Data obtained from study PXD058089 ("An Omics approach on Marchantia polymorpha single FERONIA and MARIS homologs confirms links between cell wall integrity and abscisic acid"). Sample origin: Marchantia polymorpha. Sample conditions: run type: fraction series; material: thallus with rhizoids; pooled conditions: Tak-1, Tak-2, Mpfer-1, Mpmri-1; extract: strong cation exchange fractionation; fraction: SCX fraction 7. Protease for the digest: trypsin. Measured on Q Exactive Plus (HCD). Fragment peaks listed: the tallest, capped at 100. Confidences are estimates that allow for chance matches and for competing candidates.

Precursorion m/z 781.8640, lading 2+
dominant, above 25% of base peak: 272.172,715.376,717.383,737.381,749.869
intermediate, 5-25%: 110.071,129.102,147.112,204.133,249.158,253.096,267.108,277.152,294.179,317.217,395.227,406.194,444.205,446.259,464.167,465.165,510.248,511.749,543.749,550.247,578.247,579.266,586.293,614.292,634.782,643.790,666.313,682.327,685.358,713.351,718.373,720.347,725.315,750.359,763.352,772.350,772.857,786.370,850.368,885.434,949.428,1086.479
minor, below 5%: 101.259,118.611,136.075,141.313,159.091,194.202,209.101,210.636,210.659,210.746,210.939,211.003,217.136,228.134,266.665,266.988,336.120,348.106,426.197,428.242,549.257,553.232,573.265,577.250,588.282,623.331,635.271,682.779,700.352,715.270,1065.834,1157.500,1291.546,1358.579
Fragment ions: H immonium at 110.07 | Y immonium at 136.08 | a2 at 249.16 | y2 at 272.17 | b2 at 277.15 | b3 at 406.19 | y10-CH4SO++ at 511.75 | y10++ at 543.75 | y11++ at 579.27 | a5 at 586.29 | b5 at 614.29 | y12-H2O++ at 634.78 | y12-NH3++ at 635.27 | y12++ at 643.79 | a6 at 685.36 | b6 at 713.35 | y13++ at 725.32 | precursor-H2O++ at 772.86 | y8-CH4SO at 786.37 | y8 at 850.37 | y9-CH4SO at 885.43 | y9 at 949.43 | y10 at 1086.48 | b12 at 1291.55
Matches:
  IYEAHVGM[Oxidation]SSAEPR, high, 99%
Calculated mass: 1561.7195 Da
Precursor mass error: -3.9 ppm
Explained intensity: 29%
Bond coverage: 7 of 13
Order not shown by the fragments: G7-E12, P13-R14